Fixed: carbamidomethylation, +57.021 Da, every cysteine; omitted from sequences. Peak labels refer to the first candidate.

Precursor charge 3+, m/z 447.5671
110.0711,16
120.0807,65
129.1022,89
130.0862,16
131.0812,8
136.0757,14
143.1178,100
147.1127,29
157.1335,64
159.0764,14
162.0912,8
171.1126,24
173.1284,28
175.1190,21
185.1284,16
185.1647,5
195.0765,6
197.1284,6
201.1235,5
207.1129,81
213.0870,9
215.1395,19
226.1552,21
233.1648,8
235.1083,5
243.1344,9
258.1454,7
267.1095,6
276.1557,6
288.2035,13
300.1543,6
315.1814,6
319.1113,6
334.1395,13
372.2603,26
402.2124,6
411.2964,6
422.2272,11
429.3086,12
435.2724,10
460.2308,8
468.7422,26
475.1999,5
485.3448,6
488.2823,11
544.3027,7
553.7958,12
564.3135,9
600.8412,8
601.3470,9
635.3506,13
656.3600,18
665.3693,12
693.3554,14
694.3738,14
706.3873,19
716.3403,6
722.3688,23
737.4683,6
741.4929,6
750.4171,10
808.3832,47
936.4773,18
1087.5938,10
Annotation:
  207.11 a2
  120.08 Imm-F
  808.38 y6
  468.74 y7^2
  175.12 y1
  936.48 y7
  693.36 y5
  288.20 y2
  553.80 y9^2
  435.27 y3
  564.31 y4
  460.23 y7-NH3^2
  235.11 b2
Interpretation: SFGIKDEEFIR - 99%
Formula: C61H93N15O19 | Monoisotopic mass: 1339.6772 Da | Mass error: +1.7 ppm | Matched intensity: 29% | Bonds covered: 8 of 10 | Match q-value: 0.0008 | Measured neutral mass: 1339.679 Da

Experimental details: Peptides were produced with trypsin as the protease. Fragmentation was carried out by HCD, with Orbitrap Exploris 480 as the instrument.